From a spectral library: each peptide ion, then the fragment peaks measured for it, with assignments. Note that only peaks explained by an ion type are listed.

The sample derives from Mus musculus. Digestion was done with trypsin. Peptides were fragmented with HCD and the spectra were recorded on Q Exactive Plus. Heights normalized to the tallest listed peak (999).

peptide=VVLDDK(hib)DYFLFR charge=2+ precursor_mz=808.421
mz[120.081] = 227 = immonium F
mz[136.075] = 63 = immonium Y
mz[171.150] = 999 = a2
mz[175.119] = 231 = y1
mz[185.165] = 121 = internal VL-CO
mz[199.144] = 690 = b2
mz[200.145] = 66 = b2 iso1
mz[201.123] = 59 = internal LD-CO
mz[213.160] = 40 = internal VL
mz[229.119] = 45 = internal LD
mz[233.166] = 60 = internal FL-CO
mz[261.161] = 59 = internal FL
mz[305.160] = 77 = y2-NH3
mz[322.188] = 196 = y2
mz[330.167] = 56 = internal DK(hib)
mz[344.144] = 74 = internal LDD
mz[435.272] = 161 = y3
mz[445.192] = 91 = internal DDK(hib)
mz[560.224] = 45 = internal DDK(hib)D
mz[582.340] = 193 = y4
mz[745.408] = 557 = y5
mz[860.435] = 480 = y6
mz[1074.565] = 377 = y7
mz[1189.585] = 390 = y8
mz[1286.607] = 98 = y9-H2O
mz[1304.621] = 638 = y9
mz[1417.704] = 519 = y10
Match probability: 0.90

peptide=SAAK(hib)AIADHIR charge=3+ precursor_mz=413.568
mz[110.072] = 81 = immonium H
mz[131.082] = 887 = a2
mz[157.134] = 284 = internal AI-CO
mz[158.093] = 21 = y1-NH3
mz[159.077] = 386 = b2
mz[175.120] = 295 = y1
mz[185.129] = 79 = internal AI
mz[212.103] = 26 = b3-H2O
mz[213.136] = 92 = y3++
mz[223.158] = 44 = internal HI-CO
mz[225.099] = 61 = internal DH-CO
mz[230.114] = 27 = b3
mz[251.152] = 47 = internal HI
mz[253.094] = 43 = internal DH
mz[258.182] = 180 = internal AK(hib)-CO
mz[261.644] = 28 = y4-H2O++
mz[262.136] = 37 = y4-NH3++
mz[270.648] = 49 = y4++
mz[271.178] = 36 = y2-NH3
mz[286.177] = 262 = internal AK(hib)
mz[288.204] = 159 = y2
mz[297.163] = 24 = y5-H2O++
mz[306.168] = 39 = y5++
mz[324.131] = 72 = internal ADH
mz[357.214] = 197 = internal AAK(hib)
mz[399.262] = 46 = internal K(hib)AI
mz[408.236] = 89 = y3-NH3
mz[425.263] = 999 = y3
mz[437.216] = 43 = internal IADH
mz[444.247] = 39 = b4
mz[497.274] = 20 = b5-H2O
mz[515.283] = 25 = b5
mz[522.281] = 53 = y4-H2O
mz[523.264] = 74 = y4-NH3
mz[540.291] = 349 = y4
mz[593.318] = 70 = y5-H2O
mz[594.306] = 64 = y5-NH3
mz[611.328] = 599 = y5
mz[706.403] = 27 = y6-H2O
mz[724.413] = 196 = y6
mz[777.442] = 46 = y7-H2O
mz[795.451] = 294 = y7
Match probability: 0.90

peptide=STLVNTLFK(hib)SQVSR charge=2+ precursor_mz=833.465
mz[120.081] = 44 = immonium F
mz[161.092] = 83 = a2
mz[171.077] = 181 = b2-H2O
mz[175.120] = 127 = y1
mz[185.165] = 115 = internal LV-CO
mz[187.144] = 80 = internal TL-CO
mz[188.103] = 24 = internal NT-CO
mz[189.087] = 191 = b2
mz[198.087] = 50 = internal NT-H2O
mz[213.160] = 45 = internal LV
mz[214.119] = 66 = internal VN
mz[215.139] = 61 = internal TL
mz[216.099] = 129 = internal NT
mz[245.124] = 25 = y2-NH3
mz[262.152] = 139 = y2
mz[284.161] = 999 = b3-H2O
mz[297.155] = 28 = internal VNT-H2O
mz[302.172] = 249 = b3
mz[311.172] = 37 = internal NTL-H2O
mz[315.167] = 63 = internal VNT
mz[327.202] = 28 = internal LVN
mz[329.184] = 65 = internal NTL
mz[344.196] = 38 = y3-NH3
mz[361.223] = 78 = y3
mz[362.209] = 50 = internal FK(hib)
mz[373.244] = 35 = a4
mz[383.228] = 24 = b4-H2O
mz[401.242] = 81 = b4
mz[428.250] = 32 = internal TLVN
mz[430.231] = 26 = internal K(hib)SQ
mz[472.253] = 27 = y4-NH3
mz[489.284] = 71 = y4
mz[559.284] = 38 = y5-NH3
mz[576.311] = 386 = y5
mz[598.322] = 54 = b6-H2O
mz[772.426] = 40 = y6-H2O
mz[773.415] = 32 = y6-NH3
mz[790.443] = 399 = y6
mz[919.501] = 45 = y7-H2O
mz[920.492] = 53 = y7-NH3
mz[937.513] = 900 = y7
mz[1050.597] = 447 = y8
mz[1151.646] = 380 = y9
mz[1247.670] = 125 = y10-H2O
mz[1248.664] = 244 = y10-NH3
mz[1265.689] = 914 = y10
mz[1364.756] = 230 = y11
mz[1477.835] = 42 = y12
Match probability: 0.90